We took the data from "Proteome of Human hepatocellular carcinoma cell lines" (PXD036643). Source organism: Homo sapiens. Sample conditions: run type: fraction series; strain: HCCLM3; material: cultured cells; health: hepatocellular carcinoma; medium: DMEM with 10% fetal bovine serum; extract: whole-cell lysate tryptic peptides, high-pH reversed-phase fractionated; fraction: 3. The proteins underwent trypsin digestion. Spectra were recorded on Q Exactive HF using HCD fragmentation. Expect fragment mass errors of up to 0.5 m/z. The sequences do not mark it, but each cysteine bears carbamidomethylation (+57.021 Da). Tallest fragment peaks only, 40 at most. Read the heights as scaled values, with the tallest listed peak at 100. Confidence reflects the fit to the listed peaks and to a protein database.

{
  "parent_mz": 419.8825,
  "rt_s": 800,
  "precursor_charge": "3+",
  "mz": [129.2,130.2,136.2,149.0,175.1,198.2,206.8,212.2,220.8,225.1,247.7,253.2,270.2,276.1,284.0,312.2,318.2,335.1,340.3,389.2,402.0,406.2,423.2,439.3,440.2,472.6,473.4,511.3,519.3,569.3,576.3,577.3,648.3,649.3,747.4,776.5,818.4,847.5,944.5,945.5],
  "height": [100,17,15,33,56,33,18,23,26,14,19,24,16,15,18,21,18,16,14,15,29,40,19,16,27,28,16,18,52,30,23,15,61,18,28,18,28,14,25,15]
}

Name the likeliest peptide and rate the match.
KSSHAVELACR, secure, 99%

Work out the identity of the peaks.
[(175.1, "y1"), (335.1, "y2"), (406.2, "y3"), (519.3, "y4"), (648.3, "y5"), (747.4, "y6"), (818.4, "y7"), (440.2, "b4"), (220.8, "b4²⁺"), (511.3, "b5"), (318.2, "y2-NH3"), (423.2, "b4-NH3"), (198.2, "b2-H2O or b6-H2O³⁺"), (649.3, "y5 iso1")]

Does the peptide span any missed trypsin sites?
1; cleavage was missed after K1.

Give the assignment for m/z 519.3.
The ion y4 gives the peak at m/z 519.3; it corresponds to the last 4 residues (LACR), charge 1+.

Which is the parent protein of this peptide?
Ataxin-10 (ATXN10, Q9UBB4), residues 56 to 66.